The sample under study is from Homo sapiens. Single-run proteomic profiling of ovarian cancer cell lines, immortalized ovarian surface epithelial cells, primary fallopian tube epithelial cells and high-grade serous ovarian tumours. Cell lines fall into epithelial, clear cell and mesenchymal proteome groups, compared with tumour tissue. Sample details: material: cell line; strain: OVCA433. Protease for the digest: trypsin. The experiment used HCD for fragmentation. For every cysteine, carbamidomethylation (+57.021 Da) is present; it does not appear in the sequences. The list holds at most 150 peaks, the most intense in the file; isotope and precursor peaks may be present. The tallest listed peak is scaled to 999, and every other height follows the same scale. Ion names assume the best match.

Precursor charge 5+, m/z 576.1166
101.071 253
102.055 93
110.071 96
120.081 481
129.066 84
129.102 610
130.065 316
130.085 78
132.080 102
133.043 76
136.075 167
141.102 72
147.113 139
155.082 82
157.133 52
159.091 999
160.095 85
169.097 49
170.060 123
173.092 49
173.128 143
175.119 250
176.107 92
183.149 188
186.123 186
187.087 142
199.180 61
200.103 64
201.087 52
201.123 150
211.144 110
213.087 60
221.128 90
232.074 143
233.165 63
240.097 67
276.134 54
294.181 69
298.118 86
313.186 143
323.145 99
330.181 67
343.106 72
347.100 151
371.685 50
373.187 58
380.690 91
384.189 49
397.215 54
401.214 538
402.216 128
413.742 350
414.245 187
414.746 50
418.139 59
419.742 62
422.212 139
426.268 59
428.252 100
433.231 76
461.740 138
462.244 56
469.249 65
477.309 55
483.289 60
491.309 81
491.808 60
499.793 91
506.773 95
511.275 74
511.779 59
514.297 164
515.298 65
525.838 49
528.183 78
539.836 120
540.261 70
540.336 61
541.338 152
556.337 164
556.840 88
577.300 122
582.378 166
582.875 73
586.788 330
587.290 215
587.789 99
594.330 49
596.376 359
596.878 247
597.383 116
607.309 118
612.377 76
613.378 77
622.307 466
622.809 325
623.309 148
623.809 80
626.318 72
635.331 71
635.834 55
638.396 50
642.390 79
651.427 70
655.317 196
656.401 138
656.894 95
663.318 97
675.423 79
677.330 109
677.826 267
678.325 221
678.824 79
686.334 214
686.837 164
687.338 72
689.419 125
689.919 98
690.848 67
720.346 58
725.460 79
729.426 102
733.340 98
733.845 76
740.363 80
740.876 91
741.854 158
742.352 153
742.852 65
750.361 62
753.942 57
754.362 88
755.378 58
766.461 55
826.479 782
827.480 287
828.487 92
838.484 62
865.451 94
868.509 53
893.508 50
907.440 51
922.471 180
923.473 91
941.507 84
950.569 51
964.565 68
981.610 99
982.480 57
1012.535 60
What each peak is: 175.119 y1; 401.214 y3; 514.297 y4; 642.390 y5; 729.426 y6; 826.479 y7; 413.742 y7++; 941.507 y8; 1012.535 y9; 506.773 y9++; 586.788 y10++; 622.307 y11++; 686.334 y12++; 750.361 y13++; 186.123 b2; 428.252 b4; 541.338 b5; 612.377 b6; 981.610 b9; 491.309 b9++; 539.836 b10++; 596.376 b11++; 689.419 b12++; 384.189 y3-NH3; 313.186 y5-NH3++; 677.330 y12-H2O++; 677.826 y12-NH3++; 741.854 y13-NH3++; 169.097 b2-NH3; 183.149 int. LP-CO; 200.103 int. AQ; 211.144 int. LP; 213.087 int. DP; 232.074 int. AC; 347.100 int. CAD; 418.139 int. ACAD; 426.268 int. LLAQ; 101.071 imm. Q; 102.055 imm. E; 133.043 imm. C(cam); 159.091 imm. W; 160.095 imm. W isotope; 402.216 y3 isotope; 414.245 y7++ isotope; 414.746 y7++ 2nd isotope; 491.808 b9++ isotope; 515.298 y4 isotope; 540.336 b10++ isotope; 587.290 y10++ isotope; 587.789 y10++ 2nd isotope; 596.878 b11++ isotope; 597.383 b11++ 2nd isotope; 622.809 y11++ isotope; 623.309 y11++ 2nd isotope; 623.809 y11++ 3rd isotope; 678.325 y12-NH3++ isotope; 678.824 y12-NH3++ 2nd isotope; 686.837 y12++ isotope; 687.338 y12++ 2nd isotope; 689.919 b12++ isotope; 742.352 y13-NH3++ isotope; 742.852 y13-NH3++ 2nd isotope; 827.480 y7 isotope; 828.487 y7 2nd isotope
Peptide: GKELLAQKLPLWQQACADPSKIPER [99%]
Formula: C128H210N36O37S; Calculated monoisotopic mass: 2875.5378 Da; Species: Homo sapiens; Residues whose order the peaks leave open: G1-K2, E3-L4, Q7-L9, P23-E24